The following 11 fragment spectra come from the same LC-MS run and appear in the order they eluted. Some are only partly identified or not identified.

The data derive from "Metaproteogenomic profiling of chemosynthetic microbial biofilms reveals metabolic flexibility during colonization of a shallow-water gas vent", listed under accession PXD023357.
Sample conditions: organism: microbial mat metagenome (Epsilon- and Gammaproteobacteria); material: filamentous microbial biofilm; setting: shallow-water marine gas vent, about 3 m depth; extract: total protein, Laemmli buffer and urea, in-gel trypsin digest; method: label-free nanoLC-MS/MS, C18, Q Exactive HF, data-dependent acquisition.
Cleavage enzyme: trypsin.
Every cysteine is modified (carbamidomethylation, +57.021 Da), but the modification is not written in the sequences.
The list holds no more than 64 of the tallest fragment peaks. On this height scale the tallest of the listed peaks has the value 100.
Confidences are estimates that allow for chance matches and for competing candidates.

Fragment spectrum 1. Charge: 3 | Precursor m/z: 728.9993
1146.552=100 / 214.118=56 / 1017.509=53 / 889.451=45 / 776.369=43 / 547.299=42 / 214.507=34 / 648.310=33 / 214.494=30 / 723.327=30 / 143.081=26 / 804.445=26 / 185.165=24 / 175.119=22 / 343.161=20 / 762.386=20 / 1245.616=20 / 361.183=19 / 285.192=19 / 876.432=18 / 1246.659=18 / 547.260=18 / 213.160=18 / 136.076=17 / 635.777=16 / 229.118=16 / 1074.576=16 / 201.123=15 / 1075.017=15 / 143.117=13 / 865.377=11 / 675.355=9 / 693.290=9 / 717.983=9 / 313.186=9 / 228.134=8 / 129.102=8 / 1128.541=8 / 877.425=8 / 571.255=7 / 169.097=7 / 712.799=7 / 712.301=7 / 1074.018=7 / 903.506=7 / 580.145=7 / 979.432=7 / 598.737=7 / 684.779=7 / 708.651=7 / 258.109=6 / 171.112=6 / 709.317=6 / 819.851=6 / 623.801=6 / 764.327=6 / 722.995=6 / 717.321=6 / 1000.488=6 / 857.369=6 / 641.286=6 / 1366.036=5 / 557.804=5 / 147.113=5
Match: GGLDLTKDDENINSQPFQR and a calcium ion in place of two protons (+37.947 Da), position not fixed by the fragments
Est. probability: 90%
Alternative assignments: nothing close
Fragment assignments: y4 (547.30) | parent-NH3³⁺ (723.33) | y1 (175.12) | b4 (343.16) | y6 (762.39) | y7 (876.43) | y10²⁺ (635.78) | y14²⁺ (865.38) | y5 (675.36) | y11²⁺ (693.29) | b3 (228.13) | b13²⁺ isotope (712.80) | b13²⁺ (712.30) | y16²⁺ (979.43) | b11²⁺ (598.74) | y11-NH3²⁺ (684.78) | b15²⁺ (819.85) | parent-H2O³⁺ (723.00)

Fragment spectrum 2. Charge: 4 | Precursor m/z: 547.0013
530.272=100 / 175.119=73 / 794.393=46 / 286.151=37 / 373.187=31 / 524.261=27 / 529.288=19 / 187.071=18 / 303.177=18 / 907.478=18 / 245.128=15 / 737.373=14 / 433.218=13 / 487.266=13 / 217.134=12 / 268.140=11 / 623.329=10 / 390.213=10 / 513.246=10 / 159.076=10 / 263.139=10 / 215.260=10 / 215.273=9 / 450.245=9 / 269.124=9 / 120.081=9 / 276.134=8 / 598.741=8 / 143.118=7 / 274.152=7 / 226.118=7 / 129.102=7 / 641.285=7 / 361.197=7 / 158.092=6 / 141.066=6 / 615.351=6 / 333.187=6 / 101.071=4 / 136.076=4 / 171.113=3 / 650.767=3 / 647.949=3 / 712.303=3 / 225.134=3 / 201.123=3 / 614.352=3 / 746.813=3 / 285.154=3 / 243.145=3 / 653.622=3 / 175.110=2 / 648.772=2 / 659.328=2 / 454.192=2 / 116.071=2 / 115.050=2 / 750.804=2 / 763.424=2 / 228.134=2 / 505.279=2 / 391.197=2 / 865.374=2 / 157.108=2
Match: GGLDLTKDDENINSQPFQR and a calcium ion in place of two protons (+37.947 Da), position not fixed by the fragments
Est. probability: 90%
Alternative assignments: nothing close
Fragment assignments: y4-NH3 (530.27) | y1 (175.12) | y2-NH3 (286.15) | y6-NH3²⁺ (373.19) | y4-H2O (529.29) | y2 (303.18) | int. PF (245.13) | y3-NH3 (433.22) | int. PF-CO (217.13) | y3 (450.25) | Imm-F (120.08) | int. FQ (276.13) | b11²⁺ (598.74) | int. GL-CO (143.12) | y4²⁺ (274.15) | int. QP (226.12) | y1-NH3 (158.09) | Imm-Q (101.07) | int. GL (171.11) | b13²⁺ (712.30) | b14-H2O²⁺ (746.81) | b2 (115.05) | y12²⁺ (750.80) | b3 (228.13) | y14²⁺ (865.37) | y1-H2O (157.11)

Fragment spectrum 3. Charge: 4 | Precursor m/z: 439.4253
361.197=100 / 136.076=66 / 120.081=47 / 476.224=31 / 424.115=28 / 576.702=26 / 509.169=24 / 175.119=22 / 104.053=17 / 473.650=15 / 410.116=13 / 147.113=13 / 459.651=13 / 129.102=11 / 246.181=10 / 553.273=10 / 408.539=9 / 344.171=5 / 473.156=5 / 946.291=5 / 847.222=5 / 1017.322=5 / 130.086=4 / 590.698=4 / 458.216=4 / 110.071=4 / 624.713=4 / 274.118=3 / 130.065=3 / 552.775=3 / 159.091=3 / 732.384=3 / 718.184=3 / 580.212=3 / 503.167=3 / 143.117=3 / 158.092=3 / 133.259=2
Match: FCEENEVAYVDWR with a calcium ion in place of two protons (+37.947 Da) (unlocalised)
Est. probability: 90%
Alternative assignments: nothing close
Fragment assignments: y2 (361.20) | Imm-Y (136.08) | Imm-F (120.08) | y3 (476.22) | y1 (175.12) | y2-NH3 (344.17) | b7 (946.29) | b6 (847.22) | b8 (1017.32) | y3-H2O (458.22) | Imm-W (159.09) | b5 (718.18) | y1-NH3 (158.09)

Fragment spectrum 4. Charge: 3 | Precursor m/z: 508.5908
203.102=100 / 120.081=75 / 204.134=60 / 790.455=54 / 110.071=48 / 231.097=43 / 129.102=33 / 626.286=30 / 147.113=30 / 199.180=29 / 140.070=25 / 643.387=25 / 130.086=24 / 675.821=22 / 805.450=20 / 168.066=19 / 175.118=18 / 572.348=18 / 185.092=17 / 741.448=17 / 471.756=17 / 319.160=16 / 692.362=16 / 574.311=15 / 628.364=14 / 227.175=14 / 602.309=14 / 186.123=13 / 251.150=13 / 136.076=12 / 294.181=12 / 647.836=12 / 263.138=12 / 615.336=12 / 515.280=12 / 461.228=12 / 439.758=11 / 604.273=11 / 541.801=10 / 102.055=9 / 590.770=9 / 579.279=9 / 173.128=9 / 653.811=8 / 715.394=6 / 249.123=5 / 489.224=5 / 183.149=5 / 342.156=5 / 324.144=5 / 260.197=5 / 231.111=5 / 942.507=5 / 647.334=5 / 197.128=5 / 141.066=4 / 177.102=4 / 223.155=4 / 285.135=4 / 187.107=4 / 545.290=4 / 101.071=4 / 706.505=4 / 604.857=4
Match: TQ[Deamidated]FGFHLIM[Oxidation]LDGK
Est. probability: 90%
Alternative assignments: nothing close
Chemical formula: C70H106N16O20S
Calculated mass: 1522.7490 Da
Fragment assignments: a2 (203.10) | Imm-F (120.08) | y2 (204.13) | Imm-H (110.07) | b2 (231.10) | y1-H2O (129.10) | y1 (147.11) | int. LI-CO (199.18) | y1-NH3 (130.09) | y7 (805.45) | y7-CH4SO (741.45) | y8²⁺ (471.76) | y3 (319.16) | y6 (692.36) | y6-CH4SO (628.36) | int. LI (227.18) | y2-H2O (186.12) | int. HL (251.15) | y11-CH4SO²⁺ (615.34) | y5-CH4SO (515.28) | y8-CH4SO²⁺ (439.76) | y5 (579.28) | int. FGFH (489.22) | int. GFH (342.16) | y8 (942.51) | y11²⁺ (647.33) | int. HL-CO (223.16) | int. FH (285.14) | y2-NH3 (187.11) | y9²⁺ (545.29)

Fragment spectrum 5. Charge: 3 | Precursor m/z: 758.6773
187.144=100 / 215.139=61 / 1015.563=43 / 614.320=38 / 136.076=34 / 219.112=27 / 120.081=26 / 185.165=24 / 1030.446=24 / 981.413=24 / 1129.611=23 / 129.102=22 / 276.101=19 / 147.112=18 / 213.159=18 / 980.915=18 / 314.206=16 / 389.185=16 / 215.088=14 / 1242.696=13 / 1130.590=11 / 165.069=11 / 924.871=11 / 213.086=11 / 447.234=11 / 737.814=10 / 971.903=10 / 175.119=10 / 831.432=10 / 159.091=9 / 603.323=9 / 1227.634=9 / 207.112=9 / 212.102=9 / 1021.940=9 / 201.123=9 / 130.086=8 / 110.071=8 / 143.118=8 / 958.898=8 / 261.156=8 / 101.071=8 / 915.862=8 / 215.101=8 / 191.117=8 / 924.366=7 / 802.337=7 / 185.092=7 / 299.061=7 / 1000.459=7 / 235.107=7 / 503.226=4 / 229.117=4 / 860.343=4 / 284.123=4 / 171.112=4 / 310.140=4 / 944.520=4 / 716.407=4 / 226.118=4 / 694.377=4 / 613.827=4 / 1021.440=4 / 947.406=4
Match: TLVLEDEPETNELMCTTLK plus a calcium ion in place of two protons (+37.947 Da), site not determined
Est. probability: 40%
Alternative assignments: nothing close
Fragment assignments: a2 (187.14) | b2 (215.14) | y17²⁺ (1030.45) | y16²⁺ isotope (981.41) | y1-H2O (129.10) | y1 (147.11) | y16²⁺ (980.92) | b3 (314.21) | y15²⁺ isotope (924.87) | y12²⁺ (737.81) | y16-H2O²⁺ (971.90) | y17-NH3²⁺ (1021.94) | y1-NH3 (130.09) | y15-NH3²⁺ (915.86) | y15²⁺ (924.37) | y13²⁺ (802.34) | y17-H2O²⁺ (1021.44)

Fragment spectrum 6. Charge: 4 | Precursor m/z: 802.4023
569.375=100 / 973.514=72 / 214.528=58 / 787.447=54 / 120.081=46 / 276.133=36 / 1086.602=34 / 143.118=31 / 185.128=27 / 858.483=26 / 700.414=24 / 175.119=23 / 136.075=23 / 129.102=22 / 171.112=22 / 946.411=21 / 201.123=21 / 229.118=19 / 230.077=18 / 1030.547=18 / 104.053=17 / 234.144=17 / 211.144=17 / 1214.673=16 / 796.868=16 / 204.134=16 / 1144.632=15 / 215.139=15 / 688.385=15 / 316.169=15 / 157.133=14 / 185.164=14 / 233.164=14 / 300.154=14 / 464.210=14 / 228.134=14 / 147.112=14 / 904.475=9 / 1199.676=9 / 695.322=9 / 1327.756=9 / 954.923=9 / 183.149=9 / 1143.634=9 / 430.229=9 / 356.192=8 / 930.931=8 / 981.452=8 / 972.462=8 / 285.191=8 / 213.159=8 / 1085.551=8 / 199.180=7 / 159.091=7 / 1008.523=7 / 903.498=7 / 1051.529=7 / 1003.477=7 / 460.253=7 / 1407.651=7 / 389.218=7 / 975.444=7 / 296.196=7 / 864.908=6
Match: LAMVD[Methyl]SDKGQSNFNASNDVIIDASMPVVVR
Est. probability: 15%
Alternative assignments: LAMVDSD[Methyl]KGQSNFNASNDVIIDASMPVVVR 15%
Fragment assignments for the first candidate: y5 (569.38) | y9 (973.51) | y7 (787.45) | Imm-F (120.08) | y10 (1086.60) | b2 (185.13) | y8 (858.48) | y6 (700.41) | y1 (175.12) | b18-NH3²⁺ (946.41) | int. VD[Methyl]-CO (201.12) | int. VD[Methyl] (229.12) | int. ND (230.08) | Imm-M (104.05) | b15²⁺ (796.87) | b3 (316.17) | a2 (157.13) | int. VI-CO (185.16) | int. IDA (300.15) | y11 (1199.68) | b13-H2O²⁺ (695.32) | b18²⁺ (954.92) | y5²⁺ (285.19) | int. VI (213.16) | b13 (1407.65) | int. PVV (296.20)

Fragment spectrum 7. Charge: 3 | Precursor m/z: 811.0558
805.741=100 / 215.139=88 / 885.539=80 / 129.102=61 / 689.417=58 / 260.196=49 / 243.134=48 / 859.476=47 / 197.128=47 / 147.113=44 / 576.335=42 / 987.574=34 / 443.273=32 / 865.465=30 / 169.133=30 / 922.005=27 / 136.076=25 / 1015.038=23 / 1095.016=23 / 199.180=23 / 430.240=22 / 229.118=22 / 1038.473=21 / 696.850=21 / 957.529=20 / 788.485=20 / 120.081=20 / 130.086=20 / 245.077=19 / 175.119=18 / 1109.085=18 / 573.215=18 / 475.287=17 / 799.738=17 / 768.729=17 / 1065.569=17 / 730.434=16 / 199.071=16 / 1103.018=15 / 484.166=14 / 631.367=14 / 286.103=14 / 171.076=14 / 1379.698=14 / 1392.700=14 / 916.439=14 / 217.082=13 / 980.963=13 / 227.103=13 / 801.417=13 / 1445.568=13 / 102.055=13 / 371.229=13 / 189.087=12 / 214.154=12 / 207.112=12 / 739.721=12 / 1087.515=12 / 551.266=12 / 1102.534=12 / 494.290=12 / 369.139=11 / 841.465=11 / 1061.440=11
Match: ELLDEYEFPGDDTPIVTGSALK with a sodium ion in place of a proton (+21.982 Da) (unlocalised)
Est. probability: 90%
Alternative assignments: nothing close
Fragment assignments: a2 (215.14) | y9 (885.54) | y1-H2O (129.10) | y2 (260.20) | b2 (243.13) | y1 (147.11) | y6 (576.34) | y9²⁺ (443.27) | Imm-Y (136.08) | y20²⁺ (1095.02) | y19²⁺ (1038.47) | y14²⁺ (696.85) | y8 (788.49) | Imm-F (120.08) | y1-NH3 (130.09) | y5 (475.29) | y14 (1392.70) | y17²⁺ (916.44) | y18²⁺ (980.96) | b12 (1445.57) | a1 (102.06) | int. IVTG (371.23)

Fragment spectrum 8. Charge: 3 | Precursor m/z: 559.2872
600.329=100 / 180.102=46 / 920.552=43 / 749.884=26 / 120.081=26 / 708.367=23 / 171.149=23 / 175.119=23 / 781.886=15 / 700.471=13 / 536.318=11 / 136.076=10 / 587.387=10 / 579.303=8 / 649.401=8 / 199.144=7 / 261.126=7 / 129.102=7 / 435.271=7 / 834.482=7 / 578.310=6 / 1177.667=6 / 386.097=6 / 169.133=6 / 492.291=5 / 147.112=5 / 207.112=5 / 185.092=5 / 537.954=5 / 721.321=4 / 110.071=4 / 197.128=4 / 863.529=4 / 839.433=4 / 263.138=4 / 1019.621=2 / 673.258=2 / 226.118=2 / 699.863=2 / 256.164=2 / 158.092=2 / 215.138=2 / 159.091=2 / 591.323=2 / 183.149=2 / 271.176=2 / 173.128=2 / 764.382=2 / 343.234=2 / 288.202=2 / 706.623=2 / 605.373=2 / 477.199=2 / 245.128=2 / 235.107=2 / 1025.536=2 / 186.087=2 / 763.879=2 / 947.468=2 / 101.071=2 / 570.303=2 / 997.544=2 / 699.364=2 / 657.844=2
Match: unknown

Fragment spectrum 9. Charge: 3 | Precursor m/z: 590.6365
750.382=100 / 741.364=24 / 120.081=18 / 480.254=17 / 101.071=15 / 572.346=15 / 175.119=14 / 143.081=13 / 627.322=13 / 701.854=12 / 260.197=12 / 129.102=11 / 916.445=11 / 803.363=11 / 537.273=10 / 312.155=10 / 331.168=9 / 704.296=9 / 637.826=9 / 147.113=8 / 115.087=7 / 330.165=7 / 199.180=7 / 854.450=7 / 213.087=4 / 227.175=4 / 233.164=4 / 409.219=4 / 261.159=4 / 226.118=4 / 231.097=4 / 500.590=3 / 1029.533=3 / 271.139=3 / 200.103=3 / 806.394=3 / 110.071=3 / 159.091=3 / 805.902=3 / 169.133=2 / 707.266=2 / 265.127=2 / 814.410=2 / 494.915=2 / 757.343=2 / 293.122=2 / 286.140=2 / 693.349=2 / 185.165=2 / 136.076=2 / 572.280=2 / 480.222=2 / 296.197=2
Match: AAQPQADVLLNFASFR, carrying a sodium ion in place of a proton (+21.982 Da) at an undetermined site
Est. probability: 90%
Alternative assignments: nothing close
Fragment assignments: y13²⁺ (750.38) | y6 (741.36) | Imm-F (120.08) | y4 (480.25) | Imm-Q (101.07) | y1 (175.12) | b2 (143.08) | y5 (627.32) | y12²⁺ (701.85) | b9 (916.45) | b8 (803.36) | b7 (704.30) | y11²⁺ (637.83) | a2 (115.09) | int. LL-CO (199.18) | y7 (854.45) | int. LL (227.18) | y3 (409.22) | int. QP (226.12) | y13³⁺ (500.59) | b10 (1029.53) | b3 (271.14) | int. AQ (200.10) | y14-NH3²⁺ (805.90) | y14²⁺ (814.41) | y12-NH3²⁺ (693.35)

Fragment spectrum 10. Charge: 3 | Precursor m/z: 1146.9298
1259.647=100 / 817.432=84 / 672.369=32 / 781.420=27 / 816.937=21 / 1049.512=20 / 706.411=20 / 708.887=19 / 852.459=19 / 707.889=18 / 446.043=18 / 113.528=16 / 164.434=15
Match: FPIGISFPAGSGLVAFAAVTGAM[Oxidation]PLTMPESVMVR with an M+1 precursor
Est. probability: 60%
Alternative assignments: nothing close
Fragment assignments: y11 (1259.65) | y7 (817.43) | y9 (1049.51)

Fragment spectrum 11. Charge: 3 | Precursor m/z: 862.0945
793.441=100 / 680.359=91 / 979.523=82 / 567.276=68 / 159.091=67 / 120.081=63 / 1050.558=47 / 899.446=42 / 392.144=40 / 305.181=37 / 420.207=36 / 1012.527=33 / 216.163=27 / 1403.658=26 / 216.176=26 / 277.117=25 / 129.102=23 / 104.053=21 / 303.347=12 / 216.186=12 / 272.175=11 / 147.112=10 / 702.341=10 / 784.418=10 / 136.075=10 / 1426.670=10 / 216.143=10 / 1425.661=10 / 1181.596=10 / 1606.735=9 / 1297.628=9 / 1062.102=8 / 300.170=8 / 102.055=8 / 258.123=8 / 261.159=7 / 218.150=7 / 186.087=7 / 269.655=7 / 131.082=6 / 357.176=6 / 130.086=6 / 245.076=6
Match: not identified